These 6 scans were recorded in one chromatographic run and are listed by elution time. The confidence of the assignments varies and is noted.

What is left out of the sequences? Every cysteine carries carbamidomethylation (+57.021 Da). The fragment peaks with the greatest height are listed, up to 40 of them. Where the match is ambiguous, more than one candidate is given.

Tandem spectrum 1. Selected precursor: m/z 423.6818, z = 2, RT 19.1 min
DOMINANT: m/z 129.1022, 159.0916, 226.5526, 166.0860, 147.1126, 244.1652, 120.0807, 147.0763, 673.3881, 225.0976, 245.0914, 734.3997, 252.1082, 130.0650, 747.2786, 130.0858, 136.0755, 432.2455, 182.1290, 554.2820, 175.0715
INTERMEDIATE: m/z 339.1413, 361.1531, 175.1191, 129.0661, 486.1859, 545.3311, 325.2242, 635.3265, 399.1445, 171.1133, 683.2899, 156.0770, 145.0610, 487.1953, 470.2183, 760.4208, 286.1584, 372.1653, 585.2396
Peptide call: VM(+15.99)NHSWG (uncertain, 40%)
Assigned peaks:
- 159.0916: Imm-W
- 361.1531: b3
- 585.2396: b5
- 683.2899: y6-CH4SO
- 747.2786: y6

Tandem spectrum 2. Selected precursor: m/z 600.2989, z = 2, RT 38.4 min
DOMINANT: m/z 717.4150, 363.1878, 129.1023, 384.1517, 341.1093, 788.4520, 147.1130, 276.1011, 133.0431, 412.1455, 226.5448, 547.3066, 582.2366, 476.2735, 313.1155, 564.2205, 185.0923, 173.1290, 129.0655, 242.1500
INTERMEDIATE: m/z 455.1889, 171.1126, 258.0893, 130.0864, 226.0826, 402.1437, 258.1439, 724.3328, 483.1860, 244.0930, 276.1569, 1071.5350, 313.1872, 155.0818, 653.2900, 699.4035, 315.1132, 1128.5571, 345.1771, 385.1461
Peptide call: AGDD(-18.01)AAGLAISEK (uncertain, 60%); alternatively AGD(-18.01)DAAGLAISEK (outside chance, 30%)
Assigned peaks (best match):
- 129.0655: b2
- 129.1023: y1-H2O
- 130.0864: y1-NH3
- 147.1130: y1
- 171.1126: int GL
- 226.0826: b3-H2O
- 242.1500: int AGL
- 244.0930: b3
- 258.1439: y2-H2O
- 276.1569: y2
- 313.1155: a4
- 313.1872: int AAGL
- 341.1093: b4
- 345.1771: y3-H2O
- 363.1878: y3
- 384.1517: a5
- 412.1455: b5
- 455.1889: a6
- 476.2735: y4
- 483.1860: b6
- 547.3066: y5
- 653.2900: b8
- 699.4035: y7-H2O
- 717.4150: y7
- 724.3328: b9
- 788.4520: y8
- 1071.5350: y11
- 1128.5571: y12

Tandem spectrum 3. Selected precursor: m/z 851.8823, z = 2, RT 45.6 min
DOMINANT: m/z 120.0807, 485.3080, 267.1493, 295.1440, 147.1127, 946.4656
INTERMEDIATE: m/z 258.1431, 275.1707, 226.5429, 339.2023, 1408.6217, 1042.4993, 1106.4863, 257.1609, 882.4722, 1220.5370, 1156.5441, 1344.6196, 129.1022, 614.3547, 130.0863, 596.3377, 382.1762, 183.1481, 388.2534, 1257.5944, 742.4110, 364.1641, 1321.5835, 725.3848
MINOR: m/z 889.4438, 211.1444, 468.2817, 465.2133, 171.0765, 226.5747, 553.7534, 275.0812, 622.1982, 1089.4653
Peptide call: FFSTNCGM(+15.99)QEPLQK (secure, 99%)
Molecular formula: C73H111N19O24S2 | Monoisotopic mass: 1701.7491 Da | Explained intensity: 95% | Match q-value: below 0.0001
Assigned peaks:
- 120.0807: Imm-F
- 129.1022: y1-H2O
- 130.0863: y1-NH3
- 147.1127: y1
- 183.1481: int PL-CO
- 211.1444: int PL
- 257.1609: y2-H2O
- 258.1431: y2-NH3
- 267.1493: a2
- 275.0812: int NC
- 275.1707: y2
- 295.1440: b2
- 339.2023: int PLQ
- 364.1641: b3-H2O
- 382.1762: b3
- 388.2534: y3
- 465.2133: b4-H2O
- 468.2817: y4-NH3
- 485.3080: y4
- 553.7534: y9++
- 596.3377: y5-H2O
- 614.3547: y5
- 725.3848: y6-NH3
- 742.4110: y6
- 882.4722: y8-CH4SO
- 889.4438: y7
- 946.4656: y8
- 1042.4993: y9-CH4SO
- 1089.4653: y9-NH3
- 1106.4863: y9
- 1156.5441: y10-CH4SO
- 1220.5370: y10
- 1257.5944: y11-CH4SO
- 1321.5835: y11
- 1344.6196: y12-CH4SO
- 1408.6217: y12

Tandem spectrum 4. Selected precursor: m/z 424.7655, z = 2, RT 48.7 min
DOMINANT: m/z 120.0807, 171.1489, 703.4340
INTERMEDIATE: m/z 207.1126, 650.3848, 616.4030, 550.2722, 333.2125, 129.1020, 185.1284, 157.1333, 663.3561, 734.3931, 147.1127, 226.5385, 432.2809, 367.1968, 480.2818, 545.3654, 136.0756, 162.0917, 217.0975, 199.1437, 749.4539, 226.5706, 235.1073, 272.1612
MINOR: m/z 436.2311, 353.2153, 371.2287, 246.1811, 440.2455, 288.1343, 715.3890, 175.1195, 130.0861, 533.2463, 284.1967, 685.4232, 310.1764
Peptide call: VVGIIGYK (secure, 99%)
Molecular formula: C41H69N9O10 | Monoisotopic mass: 847.5167 Da | Explained intensity: 25% | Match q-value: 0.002
Assigned peaks:
- 129.1020: y1-H2O
- 130.0861: y1-NH3
- 136.0756: Imm-Y
- 147.1127: y1
- 171.1489: a2
- 199.1437: b2
- 284.1967: int GII
- 310.1764: y2
- 367.1968: y3
- 480.2818: y4
- 650.3848: y6
- 749.4539: y7

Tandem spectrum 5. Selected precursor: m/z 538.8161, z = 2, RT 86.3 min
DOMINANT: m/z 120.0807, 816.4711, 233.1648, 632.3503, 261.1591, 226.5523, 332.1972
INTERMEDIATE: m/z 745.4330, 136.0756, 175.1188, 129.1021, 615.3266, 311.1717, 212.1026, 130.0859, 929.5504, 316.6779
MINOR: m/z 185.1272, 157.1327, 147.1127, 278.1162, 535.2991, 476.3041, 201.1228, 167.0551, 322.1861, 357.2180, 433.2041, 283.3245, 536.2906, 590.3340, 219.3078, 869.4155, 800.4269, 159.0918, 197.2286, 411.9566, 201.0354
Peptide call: FIALPNVFR (secure, 99%)
Molecular formula: C53H81N13O11 | Monoisotopic mass: 1075.6179 Da | Explained intensity: 80% | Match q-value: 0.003
Assigned peaks:
- 120.0807: Imm-F
- 157.1327: int IA-CO
- 175.1188: y1
- 185.1272: int IA
- 212.1026: int PN
- 233.1648: a2
- 261.1591: b2
- 311.1717: int PNV
- 316.6779: y5++
- 322.1861: y2
- 332.1972: b3
- 535.2991: y4
- 615.3266: y5-NH3
- 632.3503: y5
- 745.4330: y6
- 816.4711: y7
- 929.5504: y8

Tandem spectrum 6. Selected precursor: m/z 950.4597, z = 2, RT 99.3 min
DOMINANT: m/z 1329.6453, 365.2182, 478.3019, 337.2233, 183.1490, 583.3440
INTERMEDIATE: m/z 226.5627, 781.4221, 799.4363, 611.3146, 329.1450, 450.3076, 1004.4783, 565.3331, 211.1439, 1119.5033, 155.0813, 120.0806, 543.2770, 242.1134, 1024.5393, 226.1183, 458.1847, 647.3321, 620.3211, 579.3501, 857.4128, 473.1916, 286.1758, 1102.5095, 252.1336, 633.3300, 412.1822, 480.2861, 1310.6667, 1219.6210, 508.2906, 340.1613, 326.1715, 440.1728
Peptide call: LDGN(+0.98)GIPLDFFSDVYAR (probable, 85%)
Molecular formula: C87H126N20O28 | Monoisotopic mass: 1898.9050 Da | Explained intensity: 30% | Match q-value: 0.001
Assigned peaks:
- 120.0806: Imm-F
- 326.1715: int PLD
- 440.1728: b5-H2O
- 458.1847: b5
- 508.2906: y4
- 781.4221: b8
- 857.4128: y7
- 1004.4783: y8
- 1119.5033: y9
- 1329.6453: y11

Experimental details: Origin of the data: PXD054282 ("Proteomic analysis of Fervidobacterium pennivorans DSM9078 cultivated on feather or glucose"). The origin of the sample is Fervidobacterium pennivorans DSM 9078. Recorded for this sample: strain: DSM 9078; genome: CP003260. The sample was digested using trypsin. Instrument of acquisition: Orbitrap Exploris 480.